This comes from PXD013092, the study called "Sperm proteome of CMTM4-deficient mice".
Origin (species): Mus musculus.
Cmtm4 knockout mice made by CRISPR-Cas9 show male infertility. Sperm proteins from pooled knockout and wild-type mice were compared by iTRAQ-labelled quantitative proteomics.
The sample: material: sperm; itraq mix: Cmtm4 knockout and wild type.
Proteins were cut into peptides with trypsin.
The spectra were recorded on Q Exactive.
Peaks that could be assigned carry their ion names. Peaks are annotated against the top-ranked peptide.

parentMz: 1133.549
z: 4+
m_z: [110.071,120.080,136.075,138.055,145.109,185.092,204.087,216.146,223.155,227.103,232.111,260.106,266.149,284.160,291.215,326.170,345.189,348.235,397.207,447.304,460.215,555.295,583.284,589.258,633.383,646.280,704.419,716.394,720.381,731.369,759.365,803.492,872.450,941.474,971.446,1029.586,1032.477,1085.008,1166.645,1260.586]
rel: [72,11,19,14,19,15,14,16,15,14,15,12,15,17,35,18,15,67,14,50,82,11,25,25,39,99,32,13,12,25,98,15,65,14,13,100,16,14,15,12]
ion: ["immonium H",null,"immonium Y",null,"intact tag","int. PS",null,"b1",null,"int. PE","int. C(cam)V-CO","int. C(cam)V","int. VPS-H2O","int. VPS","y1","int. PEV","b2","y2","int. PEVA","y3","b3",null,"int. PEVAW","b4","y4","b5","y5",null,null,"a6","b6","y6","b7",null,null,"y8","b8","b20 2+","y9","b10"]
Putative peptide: (itraq4)-AEDEGIIC(cam)VEGMAGGAVHIDYNC(cam)VPSVIYTHPEVAWVGK(itraq4)
Probability: 90%
PTMs: an iTRAQ 4-plex tag on the N-terminus, carbamidomethylation on C8, carbamidomethylation on C23 and an iTRAQ 4-plex tag on K39
Calculated monoisotopic mass: 4530.1902 Da
Share of listed intensity explained: 90%
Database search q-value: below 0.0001
Protein match: Dihydrolipoyl dehydrogenase, mitochondrial (Dld, O08749)
Species: Mus musculus
Measured neutral mass: 4530.167 Da